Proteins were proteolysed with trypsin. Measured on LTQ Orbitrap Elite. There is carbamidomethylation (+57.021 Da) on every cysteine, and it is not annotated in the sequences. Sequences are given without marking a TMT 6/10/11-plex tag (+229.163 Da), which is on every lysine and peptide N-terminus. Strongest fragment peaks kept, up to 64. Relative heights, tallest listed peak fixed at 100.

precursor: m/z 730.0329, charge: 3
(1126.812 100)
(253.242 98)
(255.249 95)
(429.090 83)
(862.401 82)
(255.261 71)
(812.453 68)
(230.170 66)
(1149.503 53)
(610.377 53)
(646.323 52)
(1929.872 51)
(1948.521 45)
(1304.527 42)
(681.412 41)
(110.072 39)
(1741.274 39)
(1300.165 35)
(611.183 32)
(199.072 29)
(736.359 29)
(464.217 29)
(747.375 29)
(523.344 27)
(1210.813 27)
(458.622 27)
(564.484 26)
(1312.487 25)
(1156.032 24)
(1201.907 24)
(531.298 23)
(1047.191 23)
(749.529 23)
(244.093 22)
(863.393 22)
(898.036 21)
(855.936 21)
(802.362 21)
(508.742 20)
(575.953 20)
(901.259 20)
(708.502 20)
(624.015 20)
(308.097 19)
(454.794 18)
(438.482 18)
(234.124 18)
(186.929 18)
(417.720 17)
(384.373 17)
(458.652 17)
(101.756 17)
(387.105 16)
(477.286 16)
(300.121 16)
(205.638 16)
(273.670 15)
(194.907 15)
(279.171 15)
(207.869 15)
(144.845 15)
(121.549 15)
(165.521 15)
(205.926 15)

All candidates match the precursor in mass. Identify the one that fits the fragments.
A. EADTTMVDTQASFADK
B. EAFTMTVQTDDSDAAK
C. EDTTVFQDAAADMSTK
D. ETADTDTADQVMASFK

Answer: D

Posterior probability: 99%
Peaks accounted for:
b6: 862.401
y5: 812.453
whole tag: 230.170
b9: 1149.503
y3: 610.377
b4: 646.323
y4: 681.412
b5: 747.375
y2: 523.344
b3: 531.298